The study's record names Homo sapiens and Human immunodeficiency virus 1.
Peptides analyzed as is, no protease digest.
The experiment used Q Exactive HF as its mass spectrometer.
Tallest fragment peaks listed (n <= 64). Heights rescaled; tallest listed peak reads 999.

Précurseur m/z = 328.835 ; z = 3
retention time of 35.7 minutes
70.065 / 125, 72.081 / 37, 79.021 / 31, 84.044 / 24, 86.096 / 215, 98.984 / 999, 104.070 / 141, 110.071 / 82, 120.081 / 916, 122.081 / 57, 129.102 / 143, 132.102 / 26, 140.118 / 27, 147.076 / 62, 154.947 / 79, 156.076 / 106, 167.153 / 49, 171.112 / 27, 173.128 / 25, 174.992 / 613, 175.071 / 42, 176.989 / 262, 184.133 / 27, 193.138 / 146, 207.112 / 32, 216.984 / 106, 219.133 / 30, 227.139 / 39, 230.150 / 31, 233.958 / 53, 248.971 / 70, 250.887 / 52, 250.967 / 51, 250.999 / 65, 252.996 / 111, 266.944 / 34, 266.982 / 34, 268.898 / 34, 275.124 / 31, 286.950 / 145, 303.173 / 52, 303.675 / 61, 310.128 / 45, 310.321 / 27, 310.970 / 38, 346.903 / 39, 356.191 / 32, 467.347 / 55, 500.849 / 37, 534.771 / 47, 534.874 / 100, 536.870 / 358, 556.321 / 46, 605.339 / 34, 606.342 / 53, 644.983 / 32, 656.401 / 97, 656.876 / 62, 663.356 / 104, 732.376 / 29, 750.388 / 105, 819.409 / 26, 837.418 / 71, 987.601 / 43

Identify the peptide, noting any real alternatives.
FSSGLHHSL (confidence 99%)

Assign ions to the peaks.
120.081: imm F; 86.096: imm L/I; 750.388: y7; 663.356: y6; 110.071: imm H; 837.418: y8; 303.675: y5²⁺; 207.112: a2; 356.191: y3; 219.133: y2; 732.376: y7-H2O; 132.102: y1; 819.409: y8-H2O